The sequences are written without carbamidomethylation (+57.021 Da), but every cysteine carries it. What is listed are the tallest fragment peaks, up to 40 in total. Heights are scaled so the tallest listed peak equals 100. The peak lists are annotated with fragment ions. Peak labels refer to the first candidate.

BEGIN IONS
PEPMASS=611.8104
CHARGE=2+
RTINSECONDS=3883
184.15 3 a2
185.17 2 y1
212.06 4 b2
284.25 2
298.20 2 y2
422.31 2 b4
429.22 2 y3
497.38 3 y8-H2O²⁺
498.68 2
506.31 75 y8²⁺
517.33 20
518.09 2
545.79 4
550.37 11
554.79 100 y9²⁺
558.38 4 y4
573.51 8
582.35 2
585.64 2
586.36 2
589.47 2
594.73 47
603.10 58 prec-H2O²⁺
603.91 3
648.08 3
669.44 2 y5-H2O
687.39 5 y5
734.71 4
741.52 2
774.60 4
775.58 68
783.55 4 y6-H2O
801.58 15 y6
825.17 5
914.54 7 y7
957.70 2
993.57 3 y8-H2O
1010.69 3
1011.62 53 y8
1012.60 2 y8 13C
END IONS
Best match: NPPINEEMLR(+10) [99%]
Modifications: a heavy SILAC label on R10
Elemental formula: C45[13C]6H85N11[15N]4O17S
Theoretical neutral mass: 1221.6051 Da
Error: +0.9 ppm
Explained intensity: 64%
Cleavages seen: 9 of 9
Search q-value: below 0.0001
Protein match: UPF0154 protein SAV1343 (SAV1343, P67290)
Neutral mass: 1221.606 Da
Residues the ladder does not order: none

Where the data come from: This one is from Staphylococcus aureus subsp. aureus str. Newman. The study examines how a T-box riboswitch and RNase III/RNase J-mediated RNA decay control the methionine biosynthesis operon metICFE-mdh in Staphylococcus aureus. For proteomics, bacteria grown in chemically defined medium without methionine were given methionine and sampled over time, both for label-free protein quantification and for protein half-life determination by a SILAC-style heavy/light arginine and lysine medium switch. The peptides come from proteins digested with trypsin. Dissociation method: CID. Fragment tolerance: 0.5 m/z.